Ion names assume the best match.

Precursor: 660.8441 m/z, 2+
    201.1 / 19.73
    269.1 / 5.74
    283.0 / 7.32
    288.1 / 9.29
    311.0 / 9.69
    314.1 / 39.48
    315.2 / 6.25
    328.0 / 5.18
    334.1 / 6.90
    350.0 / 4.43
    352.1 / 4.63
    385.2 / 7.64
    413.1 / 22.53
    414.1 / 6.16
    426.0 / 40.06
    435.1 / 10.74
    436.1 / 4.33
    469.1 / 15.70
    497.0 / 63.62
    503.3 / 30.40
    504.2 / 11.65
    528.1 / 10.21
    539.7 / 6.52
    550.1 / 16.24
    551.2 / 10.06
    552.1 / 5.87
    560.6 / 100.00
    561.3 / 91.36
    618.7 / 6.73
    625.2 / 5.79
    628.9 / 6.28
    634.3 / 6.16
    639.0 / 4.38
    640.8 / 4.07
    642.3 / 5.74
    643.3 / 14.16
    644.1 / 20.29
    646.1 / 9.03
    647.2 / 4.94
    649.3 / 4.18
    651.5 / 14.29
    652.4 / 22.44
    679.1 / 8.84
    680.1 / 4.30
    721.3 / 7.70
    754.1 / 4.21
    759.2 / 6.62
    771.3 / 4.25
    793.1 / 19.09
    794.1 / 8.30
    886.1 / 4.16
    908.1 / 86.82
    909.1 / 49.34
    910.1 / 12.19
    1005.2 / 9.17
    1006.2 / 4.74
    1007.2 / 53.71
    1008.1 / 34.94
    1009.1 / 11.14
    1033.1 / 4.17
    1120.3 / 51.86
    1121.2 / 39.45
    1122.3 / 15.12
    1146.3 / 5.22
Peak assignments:
288.1 y(2)
435.1 y(3)
550.1 y(4)
679.1 y(5)
793.1 y(6)
908.1 y(7)
1007.2 y(8)
1120.3 y(9)
560.6 y(9)(2+)
201.1 b(2)
314.1 b(3)
413.1 b(4)
528.1 b(5)
642.3 b(6)
771.3 b(7)
886.1 b(8)
1033.1 b(9)
1146.3 b(10)
625.2 b(6)-17
754.1 b(7)-17
385.2 a(4)
651.5 p-18(2+)
414.1 b(4)+i
436.1 y(3)+i
680.1 y(5)+i
794.1 y(6)+i
909.1 y(7)+i
1008.1 y(8)+i
1121.2 y(9)+i
Peptide candidates:
1) TVLVDNEDFLR	0.99
Chemical formula: C58H93N15O20
Precursor error: +1.1 ppm
Intensity explained: 57%
Cleavages seen: 9 of 10
Precursor neutral mass: 1319.674 Da
Order taken from the database: T1-V2

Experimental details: The proteins were cleaved with trypsin. Which fragmentation method? CID. Fragment tolerance: 0.5 m/z.